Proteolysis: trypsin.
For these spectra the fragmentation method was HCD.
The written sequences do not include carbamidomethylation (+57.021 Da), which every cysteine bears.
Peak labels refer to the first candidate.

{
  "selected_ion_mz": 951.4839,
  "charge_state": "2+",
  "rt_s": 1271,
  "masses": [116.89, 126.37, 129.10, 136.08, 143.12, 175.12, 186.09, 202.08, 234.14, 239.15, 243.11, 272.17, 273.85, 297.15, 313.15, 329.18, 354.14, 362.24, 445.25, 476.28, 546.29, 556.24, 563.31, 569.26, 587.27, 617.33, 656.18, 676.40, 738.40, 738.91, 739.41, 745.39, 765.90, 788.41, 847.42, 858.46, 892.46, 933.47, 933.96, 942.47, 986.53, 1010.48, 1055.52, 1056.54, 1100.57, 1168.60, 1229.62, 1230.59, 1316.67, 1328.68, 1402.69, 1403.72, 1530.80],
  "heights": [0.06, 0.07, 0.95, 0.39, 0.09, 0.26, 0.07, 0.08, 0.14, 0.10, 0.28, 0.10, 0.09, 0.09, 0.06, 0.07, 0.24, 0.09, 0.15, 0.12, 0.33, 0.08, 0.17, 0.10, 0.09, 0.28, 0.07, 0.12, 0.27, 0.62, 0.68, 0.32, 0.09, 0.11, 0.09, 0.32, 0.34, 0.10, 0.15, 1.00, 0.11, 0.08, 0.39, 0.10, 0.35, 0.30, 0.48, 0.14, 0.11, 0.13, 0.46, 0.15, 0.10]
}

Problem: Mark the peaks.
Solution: y1-H2O = 129.10; imm Y = 136.08; y2 = 234.14; int GGQ = 243.11; b4-H2O = 354.14; y3 = 362.24; y4 = 476.28; y5-NH3 = 546.29; y5 = 563.31; b6-H2O = 569.26; b6 = 587.27; y6 = 676.40; y13²⁺ = 765.90; y7-NH3 = 788.41; b8 = 847.42; y15²⁺ = 858.46; y8 = 892.46; parent-H2O²⁺ = 942.47; b9 = 1010.48; y9 = 1055.52; y10 = 1168.60; y12 = 1402.69; y13 = 1530.80

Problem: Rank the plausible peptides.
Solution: EGGQKSFLYSELSNKSK (0.99)